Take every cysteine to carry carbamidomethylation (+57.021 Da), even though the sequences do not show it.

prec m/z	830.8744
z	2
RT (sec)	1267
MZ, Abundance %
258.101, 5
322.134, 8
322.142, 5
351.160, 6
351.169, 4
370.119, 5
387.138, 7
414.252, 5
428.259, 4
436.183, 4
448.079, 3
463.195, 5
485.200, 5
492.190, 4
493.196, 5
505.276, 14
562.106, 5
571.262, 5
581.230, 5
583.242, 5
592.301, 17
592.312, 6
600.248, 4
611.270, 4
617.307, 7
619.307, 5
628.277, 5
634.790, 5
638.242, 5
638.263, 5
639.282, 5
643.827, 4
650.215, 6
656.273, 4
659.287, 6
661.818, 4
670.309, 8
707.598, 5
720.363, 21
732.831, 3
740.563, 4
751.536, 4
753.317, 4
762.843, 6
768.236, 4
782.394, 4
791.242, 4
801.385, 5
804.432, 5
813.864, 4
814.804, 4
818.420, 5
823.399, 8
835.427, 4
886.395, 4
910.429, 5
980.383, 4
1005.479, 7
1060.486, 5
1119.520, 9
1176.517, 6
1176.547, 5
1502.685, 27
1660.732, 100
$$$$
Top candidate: TGYYGGGPGMQSTAASR
Confidence: confident
Molecular formula: C69H105N21O25S; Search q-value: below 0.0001; From protein: DNA 3'-5' helicase (uvrD, A0A0H3C7U0); Precursor neutral mass: 1659.734 Da; Peptide ends: one end was not made by the enzyme
Interpreted peaks: 505.28 y5; 592.30 y6; 720.36 y7; 1005.48 y10; 1119.52 y12; 1176.55 y13; 670.31 y14++; 1502.69 y15; 322.14 b3; 485.20 b4; 656.27 b7; 753.32 b8; 581.23 b6-H2O; 638.26 b7-H2O; 628.28 a7; 1660.73 parent

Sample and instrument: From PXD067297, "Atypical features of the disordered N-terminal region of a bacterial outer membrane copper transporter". The sample originates from Caulobacter vibrioides NA1000. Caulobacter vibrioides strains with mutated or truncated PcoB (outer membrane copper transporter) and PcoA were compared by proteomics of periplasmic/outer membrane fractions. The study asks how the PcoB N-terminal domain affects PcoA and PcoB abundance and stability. Experimental condition: strain: NA1000; medium: PYE. The peptides come from proteins digested with trypsin. What were the spectra measured on? timsTOF Pro.